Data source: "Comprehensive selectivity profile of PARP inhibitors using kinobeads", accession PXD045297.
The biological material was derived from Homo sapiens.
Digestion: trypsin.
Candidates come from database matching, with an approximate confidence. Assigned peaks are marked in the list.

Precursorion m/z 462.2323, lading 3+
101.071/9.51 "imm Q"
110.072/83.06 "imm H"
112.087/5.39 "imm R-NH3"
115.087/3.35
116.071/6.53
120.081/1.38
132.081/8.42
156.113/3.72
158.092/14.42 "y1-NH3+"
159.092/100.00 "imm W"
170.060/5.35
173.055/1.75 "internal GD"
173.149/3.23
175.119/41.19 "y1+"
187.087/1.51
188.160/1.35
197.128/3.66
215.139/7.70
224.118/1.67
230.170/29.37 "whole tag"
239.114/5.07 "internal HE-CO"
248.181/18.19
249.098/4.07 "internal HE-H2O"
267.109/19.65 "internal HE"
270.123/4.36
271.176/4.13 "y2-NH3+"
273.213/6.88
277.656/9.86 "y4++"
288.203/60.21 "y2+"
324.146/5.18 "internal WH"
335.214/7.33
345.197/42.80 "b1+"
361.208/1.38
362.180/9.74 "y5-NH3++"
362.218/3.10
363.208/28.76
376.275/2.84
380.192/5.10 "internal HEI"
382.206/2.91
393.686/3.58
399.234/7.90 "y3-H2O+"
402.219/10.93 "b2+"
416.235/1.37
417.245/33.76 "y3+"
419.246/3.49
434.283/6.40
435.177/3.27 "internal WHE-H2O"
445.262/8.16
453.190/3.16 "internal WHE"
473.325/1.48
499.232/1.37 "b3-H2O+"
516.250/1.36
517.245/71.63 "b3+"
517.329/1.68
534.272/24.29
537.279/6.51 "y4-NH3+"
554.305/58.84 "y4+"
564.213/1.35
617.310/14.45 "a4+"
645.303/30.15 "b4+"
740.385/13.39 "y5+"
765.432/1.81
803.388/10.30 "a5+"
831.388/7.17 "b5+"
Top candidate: (+229.16)-N(+0.98)GDQWHEIR (99%)
Mods: a TMT 6/10/11-plex tag on the N-terminus and deamidation on N1
Cleavages seen: 8 of 8
Neutral mass: 1383.675 Da